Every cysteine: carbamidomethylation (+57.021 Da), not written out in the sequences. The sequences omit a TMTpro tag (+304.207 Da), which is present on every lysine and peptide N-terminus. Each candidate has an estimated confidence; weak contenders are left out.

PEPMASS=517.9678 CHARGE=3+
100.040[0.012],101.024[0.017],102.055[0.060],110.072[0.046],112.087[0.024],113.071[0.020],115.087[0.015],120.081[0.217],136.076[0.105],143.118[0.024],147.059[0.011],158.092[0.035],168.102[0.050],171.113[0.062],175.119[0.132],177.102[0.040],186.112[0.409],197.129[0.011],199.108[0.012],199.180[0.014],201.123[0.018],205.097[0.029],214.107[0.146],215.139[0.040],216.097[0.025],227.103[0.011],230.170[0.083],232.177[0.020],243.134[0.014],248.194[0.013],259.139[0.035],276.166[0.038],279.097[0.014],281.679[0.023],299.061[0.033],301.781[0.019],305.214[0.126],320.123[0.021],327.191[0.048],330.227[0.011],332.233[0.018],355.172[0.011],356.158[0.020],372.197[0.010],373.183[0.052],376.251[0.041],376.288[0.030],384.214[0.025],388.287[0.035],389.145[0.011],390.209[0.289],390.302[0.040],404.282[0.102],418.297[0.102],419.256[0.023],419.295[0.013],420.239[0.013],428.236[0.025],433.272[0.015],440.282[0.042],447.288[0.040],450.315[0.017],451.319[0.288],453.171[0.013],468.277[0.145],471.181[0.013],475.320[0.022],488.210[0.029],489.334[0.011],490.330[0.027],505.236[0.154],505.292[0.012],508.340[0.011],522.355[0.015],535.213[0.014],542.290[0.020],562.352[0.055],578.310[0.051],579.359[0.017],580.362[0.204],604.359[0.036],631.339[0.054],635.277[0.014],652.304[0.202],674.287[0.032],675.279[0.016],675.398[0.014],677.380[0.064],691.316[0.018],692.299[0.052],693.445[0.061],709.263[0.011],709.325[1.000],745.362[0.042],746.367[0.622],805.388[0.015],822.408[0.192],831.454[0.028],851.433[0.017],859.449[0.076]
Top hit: YYDILEK (0.99)
PTMs: only the fixed ones
Formula: C61[13C]14H116N10[15N]4O20
Calculated monoisotopic mass: 1550.8841 Da
Precursor error: -1.7 ppm
Bond coverage: 6 of 6
Observed mass: 1550.882 Da
Peaks accounted for: 746.367: b3, 451.319: y1, 580.362: y2, 468.277: b1, 305.214: cleaved tag, 136.076: Imm-Y, 859.449: b4, 693.445: y3, 102.055: Imm-E, 562.352: y2-H2O, 631.339: b2, 440.282: a1, 831.454: a4, 281.679: y2-H2O^2

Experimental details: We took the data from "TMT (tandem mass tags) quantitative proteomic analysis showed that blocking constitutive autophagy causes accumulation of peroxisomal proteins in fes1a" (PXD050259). The sample material stems from Arabidopsis thaliana. Sample details: material: seedlings; medium: MS solid medium. The peptides come from proteins digested with trypsin. The measurements used Q Exactive HF as the mass spectrometer and HCD for fragmentation.